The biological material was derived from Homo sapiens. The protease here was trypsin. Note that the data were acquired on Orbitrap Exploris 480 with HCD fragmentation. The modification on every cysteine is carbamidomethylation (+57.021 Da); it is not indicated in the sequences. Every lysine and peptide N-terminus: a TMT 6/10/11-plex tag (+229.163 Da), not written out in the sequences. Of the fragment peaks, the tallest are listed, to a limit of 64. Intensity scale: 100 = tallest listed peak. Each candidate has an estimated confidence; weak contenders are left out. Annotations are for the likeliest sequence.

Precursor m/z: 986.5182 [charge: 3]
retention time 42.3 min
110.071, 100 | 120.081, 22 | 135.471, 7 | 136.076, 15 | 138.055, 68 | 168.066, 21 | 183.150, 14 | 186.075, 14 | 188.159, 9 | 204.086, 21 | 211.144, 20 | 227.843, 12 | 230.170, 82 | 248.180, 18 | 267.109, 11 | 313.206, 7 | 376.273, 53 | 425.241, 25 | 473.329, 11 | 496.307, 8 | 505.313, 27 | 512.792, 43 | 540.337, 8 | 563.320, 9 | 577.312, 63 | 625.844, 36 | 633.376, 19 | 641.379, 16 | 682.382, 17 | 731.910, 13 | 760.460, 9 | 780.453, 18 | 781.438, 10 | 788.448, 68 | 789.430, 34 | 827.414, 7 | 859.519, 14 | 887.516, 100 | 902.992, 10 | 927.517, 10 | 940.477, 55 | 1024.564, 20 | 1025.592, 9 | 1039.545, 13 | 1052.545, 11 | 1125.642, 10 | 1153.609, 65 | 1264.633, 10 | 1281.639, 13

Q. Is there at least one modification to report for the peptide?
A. No modification to report.

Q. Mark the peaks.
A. 376.273 y1, 505.313 y2, 633.376 y3, 780.453 y4, 940.477 y5, 1039.545 y6, 1281.639 y8, 540.337 b3, 641.379 b4, 788.448 b5, 887.516 b6, 1024.564 b7, 512.792 b7(2+), 1153.609 b8, 577.312 b8(2+), 625.844 b9(2+), 682.382 b10(2+), 731.910 b11(2+), 789.430 b12(2+), 902.992 b14(2+), 1264.633 y8-17, 859.519 a6, 183.150 internal PL-28, 211.144 internal PL, 267.109 internal HE, 425.241 internal PLVD, 110.071 imm H, 120.081 imm F, 230.170 whole tag

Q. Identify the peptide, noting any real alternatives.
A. PVNTFVHEPLVDVQNVCFQEK (prob. 90%)

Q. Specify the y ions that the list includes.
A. y1, y2, y3, y4, y5, y6 and y8.

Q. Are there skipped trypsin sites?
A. No missed cleavages.

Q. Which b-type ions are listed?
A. b3, b4, b5, b6, b7, b8, b9, b10, b11, b12 and b14.